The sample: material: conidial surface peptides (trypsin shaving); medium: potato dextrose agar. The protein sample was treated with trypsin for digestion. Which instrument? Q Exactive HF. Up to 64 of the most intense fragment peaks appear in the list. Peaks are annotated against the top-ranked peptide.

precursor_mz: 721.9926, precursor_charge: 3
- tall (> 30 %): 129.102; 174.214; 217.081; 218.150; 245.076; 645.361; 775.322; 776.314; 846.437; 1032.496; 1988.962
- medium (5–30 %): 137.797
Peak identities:
y(2) 218.150
y(6) 645.361
y(8) 846.437
y(10) 1032.496
b(8) 775.322
y(1)-H2O 129.102
int. DE-CO 217.081
int. DE 245.076
Interpretation: KGDSSQGDIDEDASNDAQLAK (confidence 0.90)
Modified residues: none
Elemental formula: C85H138N26O40
Theoretical neutral mass: 2162.9564 Da
Precursor error: -0.2 ppm
Share of listed intensity explained: 78%
Measured neutral mass: 2162.956 Da